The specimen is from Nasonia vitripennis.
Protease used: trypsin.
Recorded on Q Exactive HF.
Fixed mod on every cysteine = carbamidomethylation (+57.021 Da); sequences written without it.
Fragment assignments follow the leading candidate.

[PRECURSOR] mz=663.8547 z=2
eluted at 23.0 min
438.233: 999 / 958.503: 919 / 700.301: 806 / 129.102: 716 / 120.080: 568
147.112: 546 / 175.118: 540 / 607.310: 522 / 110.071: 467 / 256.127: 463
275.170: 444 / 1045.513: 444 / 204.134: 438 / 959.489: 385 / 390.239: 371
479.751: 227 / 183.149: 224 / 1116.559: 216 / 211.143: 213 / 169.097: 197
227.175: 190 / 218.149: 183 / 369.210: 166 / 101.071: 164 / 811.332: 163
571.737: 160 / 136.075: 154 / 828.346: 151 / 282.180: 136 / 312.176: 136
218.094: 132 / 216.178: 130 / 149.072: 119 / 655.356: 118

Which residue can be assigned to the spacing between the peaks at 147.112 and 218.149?
The separation is 71.037, consistent with alanine (A) at residue mass 71.037.

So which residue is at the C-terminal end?
Lysine (K)

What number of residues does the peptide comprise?
Length: 13 residues.

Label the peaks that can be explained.
147.11 y1 +K, 218.15 y2 +A, 479.75 y9++, 1045.51 y10 +S, 1116.56 y11 +A, 607.31 y12++ +P, 211.14 b2 +LP, 282.18 b3 +A, 369.21 b4 +S, 129.10 y1-H2O, 183.15 a2, 256.13 internal PAS, 101.07 immonium Q

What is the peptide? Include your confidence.
  LPASPQTSNNVAK [0.99]

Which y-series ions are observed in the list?
y1, y2, y9, y10, y11 and y12.

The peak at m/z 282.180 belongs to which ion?
m/z 282.180 corresponds to b3, i.e. the first 3 residues (LPA), charge 1+.

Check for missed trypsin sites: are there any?
None.

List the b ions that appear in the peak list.
b2, b3 and b4.